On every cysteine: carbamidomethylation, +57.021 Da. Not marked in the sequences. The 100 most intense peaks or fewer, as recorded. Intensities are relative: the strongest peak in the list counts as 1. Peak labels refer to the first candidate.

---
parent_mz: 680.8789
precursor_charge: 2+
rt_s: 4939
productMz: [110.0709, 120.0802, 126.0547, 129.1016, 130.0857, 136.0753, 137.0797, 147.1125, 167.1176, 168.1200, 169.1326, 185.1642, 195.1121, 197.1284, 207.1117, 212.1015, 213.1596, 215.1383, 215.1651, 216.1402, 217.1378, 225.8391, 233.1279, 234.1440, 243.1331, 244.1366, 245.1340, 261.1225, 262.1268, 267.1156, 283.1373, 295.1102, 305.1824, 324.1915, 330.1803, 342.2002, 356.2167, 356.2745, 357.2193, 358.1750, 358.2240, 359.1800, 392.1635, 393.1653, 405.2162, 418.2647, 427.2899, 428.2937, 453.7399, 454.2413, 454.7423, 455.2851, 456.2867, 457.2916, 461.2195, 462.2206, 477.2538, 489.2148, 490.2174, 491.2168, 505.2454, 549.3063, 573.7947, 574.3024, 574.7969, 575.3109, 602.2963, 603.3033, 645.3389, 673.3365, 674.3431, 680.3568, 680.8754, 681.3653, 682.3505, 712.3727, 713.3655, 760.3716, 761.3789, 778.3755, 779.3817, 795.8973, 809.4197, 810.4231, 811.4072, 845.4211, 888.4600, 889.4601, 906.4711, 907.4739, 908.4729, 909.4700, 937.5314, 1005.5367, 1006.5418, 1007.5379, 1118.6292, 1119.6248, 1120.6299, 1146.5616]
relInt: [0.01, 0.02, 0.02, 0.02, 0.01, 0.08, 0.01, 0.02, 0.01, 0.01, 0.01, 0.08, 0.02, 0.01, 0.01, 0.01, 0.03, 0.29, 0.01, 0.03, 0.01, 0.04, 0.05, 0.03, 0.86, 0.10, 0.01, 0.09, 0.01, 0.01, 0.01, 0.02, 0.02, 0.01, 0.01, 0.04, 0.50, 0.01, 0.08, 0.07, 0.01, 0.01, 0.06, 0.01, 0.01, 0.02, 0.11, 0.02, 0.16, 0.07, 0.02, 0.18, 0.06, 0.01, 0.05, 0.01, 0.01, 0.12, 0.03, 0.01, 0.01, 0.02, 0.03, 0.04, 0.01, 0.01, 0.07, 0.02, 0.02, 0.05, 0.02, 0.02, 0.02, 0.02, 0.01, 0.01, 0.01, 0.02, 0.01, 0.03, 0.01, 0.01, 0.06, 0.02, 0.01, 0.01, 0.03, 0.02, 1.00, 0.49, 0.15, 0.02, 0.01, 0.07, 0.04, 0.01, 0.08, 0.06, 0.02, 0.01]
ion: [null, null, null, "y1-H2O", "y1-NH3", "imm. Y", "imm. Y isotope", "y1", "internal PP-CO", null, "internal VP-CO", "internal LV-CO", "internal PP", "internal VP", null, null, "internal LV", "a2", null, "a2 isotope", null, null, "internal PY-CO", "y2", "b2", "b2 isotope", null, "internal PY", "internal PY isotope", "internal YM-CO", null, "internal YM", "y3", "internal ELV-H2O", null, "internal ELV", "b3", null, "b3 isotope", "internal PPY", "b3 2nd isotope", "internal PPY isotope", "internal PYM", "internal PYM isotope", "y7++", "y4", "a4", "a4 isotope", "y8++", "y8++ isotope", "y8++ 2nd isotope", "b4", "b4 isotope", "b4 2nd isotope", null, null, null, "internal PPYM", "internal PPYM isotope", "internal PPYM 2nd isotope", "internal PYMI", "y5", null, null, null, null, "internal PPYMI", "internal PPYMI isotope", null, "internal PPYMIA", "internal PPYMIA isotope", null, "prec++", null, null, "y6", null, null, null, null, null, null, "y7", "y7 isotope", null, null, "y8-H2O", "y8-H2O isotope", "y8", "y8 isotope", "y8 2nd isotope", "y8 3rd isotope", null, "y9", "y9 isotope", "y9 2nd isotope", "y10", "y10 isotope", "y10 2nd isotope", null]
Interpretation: IELVPPYMIASK
ID confidence: very strong
Molecular formula: C64H105N13O17S | Mass error: -2.9 ppm | Explained intensity: 92% | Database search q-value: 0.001 | Protein: Actin-like protein 6A (ACTL6A, O96019) | Protein's organism: Homo sapiens | Precursor neutral mass: 1359.743 Da | Residues the ladder does not order: I1-E2

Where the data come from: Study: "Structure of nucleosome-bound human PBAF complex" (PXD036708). Taxonomy: Homo sapiens. Conditions of this sample: strain: Expi293F; material: purified recombinant PBAF complex bound to acetylated nucleosome; treatment: DSS cross-linking with ADP-BeF3. Proteolysis: trypsin. The mass spectrometer used was Q Exactive, with HCD as the fragmentation method.